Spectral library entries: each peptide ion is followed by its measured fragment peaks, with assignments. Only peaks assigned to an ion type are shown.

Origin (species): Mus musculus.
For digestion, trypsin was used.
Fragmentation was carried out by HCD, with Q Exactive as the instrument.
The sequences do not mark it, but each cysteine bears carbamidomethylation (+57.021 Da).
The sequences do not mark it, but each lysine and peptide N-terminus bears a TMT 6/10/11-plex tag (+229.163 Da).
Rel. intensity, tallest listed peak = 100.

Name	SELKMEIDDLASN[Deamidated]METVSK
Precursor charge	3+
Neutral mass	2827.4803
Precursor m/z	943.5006
# M/Z,norm. int.,annotation
183.113,2,internal TV-H2O
201.123,5,internal TV
229.118,5,internal ID
230.170,94,whole tag
289.208,3,a1
317.202,10,b1
344.144,2,internal IDD
376.275,52,y1
418.249,5,a2
446.244,15,b2
458.796,15,b4^2
463.307,65,y2
471.350,2,internal LK
524.315,8,b5^2
559.329,7,b3
562.375,23,y3
588.838,56,b6^2
645.377,12,b7^2
663.423,29,y4
702.893,45,b8^2
751.403,4,b9-H2O^2
751.901,7,b9-H2O^2 M+1
760.406,100,b9^2
774.451,4,y5-H2O
792.464,17,y5
816.948,22,b10^2
852.466,18,b11^2
886.981,5,b12-H2O^2
887.477,7,b12-NH3^2
895.978,3,b12^2
916.586,5,b4
923.506,43,y6
937.830,2,precursor-NH3^3
953.494,11,b13^2
1038.534,15,y7
1125.567,10,y8
1176.665,3,b6
1196.600,5,y9
1309.676,2,y10
//
Match confidence: near certain